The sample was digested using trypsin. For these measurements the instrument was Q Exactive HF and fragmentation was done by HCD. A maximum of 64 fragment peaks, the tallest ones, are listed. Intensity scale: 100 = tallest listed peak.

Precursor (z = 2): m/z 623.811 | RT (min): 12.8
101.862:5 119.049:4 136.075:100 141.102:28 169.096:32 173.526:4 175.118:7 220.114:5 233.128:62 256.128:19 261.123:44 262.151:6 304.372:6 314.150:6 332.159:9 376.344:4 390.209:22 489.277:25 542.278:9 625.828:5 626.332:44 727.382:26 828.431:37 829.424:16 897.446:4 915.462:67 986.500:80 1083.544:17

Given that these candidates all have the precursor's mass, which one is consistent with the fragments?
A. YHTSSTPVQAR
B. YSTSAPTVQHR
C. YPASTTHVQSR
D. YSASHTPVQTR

YPASTTHVQSR, choice C.

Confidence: 0.99
Peak identities: 175.118 y1, 262.151 y2, 390.209 y3, 489.277 y4, 626.332 y5, 727.382 y6, 828.431 y7, 915.462 y8, 986.500 y9, 1083.544 y10, 542.278 y10^2+, 261.123 b2, 332.159 b3, 897.446 y8-H2O, 314.150 b3-H2O, 233.128 a2, 141.102 int(PA-CO), 169.096 int(PA), 256.128 int(PAS), 136.075 Imm-Y